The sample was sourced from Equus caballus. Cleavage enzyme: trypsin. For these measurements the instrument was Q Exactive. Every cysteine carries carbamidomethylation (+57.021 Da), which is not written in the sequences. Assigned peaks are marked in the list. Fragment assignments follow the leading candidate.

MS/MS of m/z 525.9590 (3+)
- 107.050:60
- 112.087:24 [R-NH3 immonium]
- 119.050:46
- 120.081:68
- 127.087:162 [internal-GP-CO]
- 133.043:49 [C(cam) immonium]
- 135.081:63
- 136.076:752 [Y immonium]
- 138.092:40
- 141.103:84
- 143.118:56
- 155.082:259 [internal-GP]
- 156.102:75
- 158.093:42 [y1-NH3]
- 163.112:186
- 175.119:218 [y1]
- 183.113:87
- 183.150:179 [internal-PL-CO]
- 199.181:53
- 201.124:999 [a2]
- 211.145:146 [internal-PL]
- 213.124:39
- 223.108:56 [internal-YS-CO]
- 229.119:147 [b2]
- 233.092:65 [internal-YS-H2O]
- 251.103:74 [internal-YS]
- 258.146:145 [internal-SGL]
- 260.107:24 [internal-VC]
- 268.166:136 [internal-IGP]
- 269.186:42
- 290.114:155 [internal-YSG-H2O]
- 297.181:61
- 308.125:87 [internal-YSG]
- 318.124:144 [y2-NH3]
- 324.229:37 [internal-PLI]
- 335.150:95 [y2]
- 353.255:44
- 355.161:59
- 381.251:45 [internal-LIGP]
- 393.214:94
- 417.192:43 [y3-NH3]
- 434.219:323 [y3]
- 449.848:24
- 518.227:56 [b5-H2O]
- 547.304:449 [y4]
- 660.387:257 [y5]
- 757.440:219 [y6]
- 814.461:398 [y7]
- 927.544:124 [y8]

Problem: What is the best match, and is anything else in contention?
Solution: DLYSGLIGPLIVCR, 0.99

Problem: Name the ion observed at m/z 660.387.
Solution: The identity of the m/z 660.387 peak is y5: the last 5 residues (LIVCR), charge 1+.